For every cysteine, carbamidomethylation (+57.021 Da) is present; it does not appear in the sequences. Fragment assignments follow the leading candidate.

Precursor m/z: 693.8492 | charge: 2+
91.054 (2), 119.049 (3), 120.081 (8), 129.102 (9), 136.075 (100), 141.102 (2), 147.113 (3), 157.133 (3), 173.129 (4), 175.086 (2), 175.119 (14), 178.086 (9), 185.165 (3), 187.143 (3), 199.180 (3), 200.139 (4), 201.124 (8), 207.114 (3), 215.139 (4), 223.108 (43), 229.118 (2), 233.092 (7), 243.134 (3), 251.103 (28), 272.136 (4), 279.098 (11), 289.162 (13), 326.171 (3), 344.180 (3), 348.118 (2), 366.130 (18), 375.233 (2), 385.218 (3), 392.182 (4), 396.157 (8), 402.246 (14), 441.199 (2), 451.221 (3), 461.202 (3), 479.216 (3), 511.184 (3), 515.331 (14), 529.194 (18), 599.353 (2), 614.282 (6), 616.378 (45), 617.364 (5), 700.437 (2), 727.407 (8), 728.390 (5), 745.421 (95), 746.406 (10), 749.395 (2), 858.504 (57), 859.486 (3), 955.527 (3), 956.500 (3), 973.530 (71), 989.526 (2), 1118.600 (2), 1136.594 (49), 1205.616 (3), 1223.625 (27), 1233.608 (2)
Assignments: 175.119 -> y1 +R; 289.162 -> y2 +N; 402.246 -> y3 +I; 515.331 -> y4 +L; 616.378 -> y5 +T; 745.421 -> y6 +E; 858.504 -> y7 +I; 973.530 -> y8 +D; 1136.594 -> y9 +Y; 1223.625 -> y10 +S; 251.103 -> b2 +YS; 529.194 -> b4 +YD; 272.136 -> y2-NH3; 385.218 -> y3-NH3; 599.353 -> y5-NH3; 727.407 -> y6-H2O; 728.390 -> y6-NH3; 955.527 -> y8-H2O; 956.500 -> y8-NH3; 1205.616 -> y10-H2O; 233.092 -> b2-H2O; 396.157 -> b3-H2O; 511.184 -> b4-H2O; 223.108 -> a2; 187.143 -> int. TL-CO; 201.124 -> int. DI-CO; 215.139 -> int. TL; 229.118 -> int. DI; 243.134 -> int. IE; 279.098 -> int. YD; 326.171 -> int. IET-H2O; 344.180 -> int. IET; 348.118 -> int. SYD-H2O; 366.130 -> int. SYD; 392.182 -> int. YDI; 479.216 -> int. SYDI; 136.075 -> immonium Y
Candidate: YSYDIETLINR (almost certain, 99%)
Chemical formula: C62H95N15O21
Theoretical neutral mass: 1385.6827 Da
Explained intensity: 87%
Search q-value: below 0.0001
Source protein: Pentatricopeptide repeat-containing protein (KIW84_041768, A0A9D5APR3)
Stretches of unproven order: none

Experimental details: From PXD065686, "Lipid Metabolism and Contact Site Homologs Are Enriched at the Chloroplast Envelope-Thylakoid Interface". The biological source of the sample is Lathyrus oleraceus. The sample: material: chloroplast membrane fraction; extract: sucrose gradient membrane fraction, in-gel tryptic digest. Digestion enzyme: trypsin. MS used: Orbitrap Eclipse.